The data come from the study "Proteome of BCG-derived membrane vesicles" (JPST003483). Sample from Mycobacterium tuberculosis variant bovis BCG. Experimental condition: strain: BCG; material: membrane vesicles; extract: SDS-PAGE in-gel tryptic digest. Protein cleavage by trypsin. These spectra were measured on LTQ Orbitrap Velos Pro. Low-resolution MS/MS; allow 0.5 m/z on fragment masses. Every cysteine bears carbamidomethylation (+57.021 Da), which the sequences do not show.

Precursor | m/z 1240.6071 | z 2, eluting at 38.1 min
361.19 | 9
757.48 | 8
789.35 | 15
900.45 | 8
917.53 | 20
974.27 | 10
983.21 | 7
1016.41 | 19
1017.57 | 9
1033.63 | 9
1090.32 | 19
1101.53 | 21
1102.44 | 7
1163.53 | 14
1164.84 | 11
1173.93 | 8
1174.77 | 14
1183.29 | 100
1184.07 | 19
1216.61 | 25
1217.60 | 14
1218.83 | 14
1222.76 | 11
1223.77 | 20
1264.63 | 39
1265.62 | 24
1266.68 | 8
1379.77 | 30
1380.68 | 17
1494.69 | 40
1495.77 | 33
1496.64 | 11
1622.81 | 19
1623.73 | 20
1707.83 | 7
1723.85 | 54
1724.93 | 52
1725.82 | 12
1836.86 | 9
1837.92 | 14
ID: DGELTQITKDDTFVQTLVDEGR
Estimated confidence: 99%
Mods: none; Chemical formula: C105H170N28O41; Precursor mass error: -3.3 ppm; Matched intensity: 81%; Cleavages seen: 15 of 21; Taxon: Mycobacterium tuberculosis; Neutral mass: 2479.200 Da; Residues the ladder does not order: G2-E3, T16-D19, E20-R22
Assigned peaks:
m/z 361.19: y3
m/z 757.48: b7
m/z 789.35: y7
m/z 900.45: y8-NH3
m/z 917.53: y8
m/z 983.21: y17 2+
m/z 1016.41: y9
m/z 1017.57: y9 M+1
m/z 1033.63: y18 2+
m/z 1090.32: y19 2+
m/z 1101.53: b10
m/z 1102.44: b10 M+1
m/z 1163.53: y10
m/z 1173.93: y21-H2O 2+
m/z 1183.29: y21 2+
m/z 1216.61: b11
m/z 1217.60: b11 M+1
m/z 1264.63: y11
m/z 1265.62: y11 M+1
m/z 1379.77: y12
m/z 1380.68: y12 M+1
m/z 1494.69: y13
m/z 1495.77: y13 M+1
m/z 1622.81: y14
m/z 1623.73: y14 M+1
m/z 1723.85: y15
m/z 1724.93: y15 M+1
m/z 1836.86: y16